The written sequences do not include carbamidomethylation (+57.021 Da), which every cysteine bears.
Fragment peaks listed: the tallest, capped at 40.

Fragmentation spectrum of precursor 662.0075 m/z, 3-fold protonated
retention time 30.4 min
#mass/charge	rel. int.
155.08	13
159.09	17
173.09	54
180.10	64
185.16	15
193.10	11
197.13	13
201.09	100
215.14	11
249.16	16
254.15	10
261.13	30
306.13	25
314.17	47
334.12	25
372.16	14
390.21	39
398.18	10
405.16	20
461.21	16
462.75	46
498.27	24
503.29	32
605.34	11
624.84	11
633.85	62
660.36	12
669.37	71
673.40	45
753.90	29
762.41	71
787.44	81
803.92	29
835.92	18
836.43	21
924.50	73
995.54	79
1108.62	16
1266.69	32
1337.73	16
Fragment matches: y_4 (390.21) | y_5 +L (503.29) | y_7 +GL (673.40) | y_8 +N (787.44) | y_9 +H (924.50) | y_9++ (462.75) | y_10 +A (995.54) | y_10++ (498.27) | y_11 +I (1108.62) | y_12++ +T (605.34) | y_13 +G (1266.69) | y_13++ (633.85) | y_14 +A (1337.73) | y_14++ (669.37) | y_15++ +W (762.41) | y_16++ +M(ox) (835.92) | b_2 +AE (201.09) | b_3 +I (314.17) | b_4 +M(ox) (461.21) | y_13-H2O++ (624.84) | y_14-H2O++ (660.36) | y_15-NH3++ (753.90) | y_16-CH4SO++ (803.92) | a_2 (173.09) | internal TI-H2O (197.13) | internal TI (215.14) | internal IM(ox) (261.13) | internal M(ox)W-CO (306.13) | internal M(ox)W (334.12) | internal M(ox)WA (405.16) | Imm-W (159.09) | y_16++ isotope (836.43)
Sequence: AEIM(ox)WAGTIAHNGLLGTGR [99%]
Modified residues: oxidation on M4
Calculated mass: 1982.9996 Da
Precursor mass error: +0.5 ppm
Share of listed intensity explained: 88%
Bond coverage: 13 of 18
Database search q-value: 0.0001
Protein match: Iron-containing alcohol dehydrogenase (Cthe_0101, A3DBL3)
Position in protein: 242-260
Protein's organism: Acetivibrio thermocellus
Precursor neutral mass: 1983.001 Da

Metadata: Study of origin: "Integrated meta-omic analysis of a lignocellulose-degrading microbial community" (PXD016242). Sample details: organism: SEM1b microbial consortium (Ruminiclostridium thermocellum, Coprothermobacter proteolyticus, Methanothermobacter thermautotrophicus and others); material: cells from culture; medium: spruce cellulose medium; time: 13 h. enzyme=trypsin. Instrument: Q Exactive, HCD.